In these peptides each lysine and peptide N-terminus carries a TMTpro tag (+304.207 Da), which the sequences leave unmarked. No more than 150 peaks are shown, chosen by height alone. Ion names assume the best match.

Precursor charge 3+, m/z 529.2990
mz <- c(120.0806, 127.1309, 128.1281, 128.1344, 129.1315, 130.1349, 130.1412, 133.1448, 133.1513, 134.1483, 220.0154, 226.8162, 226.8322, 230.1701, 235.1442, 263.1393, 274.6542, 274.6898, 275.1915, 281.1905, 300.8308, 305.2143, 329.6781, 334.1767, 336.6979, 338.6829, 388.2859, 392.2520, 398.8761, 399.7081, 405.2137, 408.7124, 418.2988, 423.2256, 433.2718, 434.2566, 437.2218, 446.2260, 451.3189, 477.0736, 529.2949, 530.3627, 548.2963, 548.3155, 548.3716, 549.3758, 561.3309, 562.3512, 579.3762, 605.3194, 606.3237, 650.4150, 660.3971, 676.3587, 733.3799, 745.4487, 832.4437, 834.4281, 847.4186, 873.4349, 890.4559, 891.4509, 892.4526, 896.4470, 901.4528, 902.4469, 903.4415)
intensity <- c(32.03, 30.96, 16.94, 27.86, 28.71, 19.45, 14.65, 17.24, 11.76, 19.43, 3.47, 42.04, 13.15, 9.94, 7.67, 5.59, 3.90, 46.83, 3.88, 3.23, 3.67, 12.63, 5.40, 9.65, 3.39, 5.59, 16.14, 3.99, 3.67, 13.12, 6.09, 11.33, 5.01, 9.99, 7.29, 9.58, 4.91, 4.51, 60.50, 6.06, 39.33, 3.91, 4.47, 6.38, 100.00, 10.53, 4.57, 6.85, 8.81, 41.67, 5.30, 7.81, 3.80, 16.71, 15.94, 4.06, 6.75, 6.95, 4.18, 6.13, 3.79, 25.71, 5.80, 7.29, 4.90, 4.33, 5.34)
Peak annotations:
mz,ion
451.3189,y1
548.3716,y2
274.6898,y2^2+
434.2566,b1
548.2963,b2
605.3194,b3
676.3587,b4
733.3799,b5
834.4281,b6
891.4509,b7
530.3627,y2-18
873.4349,b7-18
529.2949,parent^3+
120.0806,immonium F
305.2143,cleaved tag
127.1309,reporter
128.1281,reporter
128.1344,reporter
129.1315,reporter
130.1349,reporter
130.1412,reporter
133.1448,reporter
133.1513,reporter
134.1483,reporter
275.1915,y2^2+ isotope
549.3758,y2 isotope
606.3237,b3 isotope
892.4526,b7 isotope
What it could be:
1) ENGAGTGFPK: 99%
Bonds covered: 9 of 9 | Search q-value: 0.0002 | From protein: HD-GYP domain-containing protein (Bd1822, Q6MM25) | Organism: Bdellovibrio bacteriovorus

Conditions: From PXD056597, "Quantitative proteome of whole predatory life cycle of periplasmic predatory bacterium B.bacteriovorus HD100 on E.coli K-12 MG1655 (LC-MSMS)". Species sampled: Bdellovibrio bacteriovorus HD100. Sample details: strain: HD100 and K-12 MG1655; material: cell pellet; genotype: wild type; medium: Ca/HEPES buffer. The peptides come from proteins digested with trypsin. Instrument: Orbitrap Fusion Lumos.